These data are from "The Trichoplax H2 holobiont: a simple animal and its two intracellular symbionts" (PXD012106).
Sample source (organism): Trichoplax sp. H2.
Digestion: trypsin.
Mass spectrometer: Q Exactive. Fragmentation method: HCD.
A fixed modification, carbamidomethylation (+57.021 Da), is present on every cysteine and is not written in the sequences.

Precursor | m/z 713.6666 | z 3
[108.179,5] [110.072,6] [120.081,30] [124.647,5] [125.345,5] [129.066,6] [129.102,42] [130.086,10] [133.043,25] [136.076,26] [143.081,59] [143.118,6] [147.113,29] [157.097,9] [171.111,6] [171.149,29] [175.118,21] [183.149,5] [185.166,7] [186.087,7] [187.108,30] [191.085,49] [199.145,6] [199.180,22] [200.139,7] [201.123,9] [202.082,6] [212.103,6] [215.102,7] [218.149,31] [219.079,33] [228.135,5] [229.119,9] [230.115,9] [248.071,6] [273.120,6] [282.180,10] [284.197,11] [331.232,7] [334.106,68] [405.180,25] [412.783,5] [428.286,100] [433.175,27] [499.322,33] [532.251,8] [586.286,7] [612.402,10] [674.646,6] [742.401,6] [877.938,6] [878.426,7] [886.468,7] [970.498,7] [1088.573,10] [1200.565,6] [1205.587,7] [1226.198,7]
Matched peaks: 129.102 y(1)-H2O, 130.086 y(1)-NH3, 133.043 imm C(cam), 147.113 y(1), 171.149 internal VV-CO, 186.087 internal NA, 187.108 internal VS, 191.085 a(2), 199.145 internal VV, 200.139 y(2)-H2O, 201.123 y(2)-NH3, 202.082 internal SN, 215.102 internal DV, 218.149 y(2), 219.079 b(2), 248.071 internal SC, 273.120 internal SNA, 282.180 internal LAP, 331.232 y(3), 334.106 b(3), 405.180 a(4), 428.286 y(4), 433.175 b(4), 499.322 y(5), 612.402 y(6), 970.498 y(9)-NH3, 1088.573 y(10)
Leading candidate: SMDVVSNASCTTNCLAPLAK
Estimated probability: 99%
Formula: C86H147N25O32S3
Mass error: -1.2 ppm
Measured neutral mass: 2137.978 Da
Order not fixed by the main ion series: S1-M2, V5-C10, T11-C14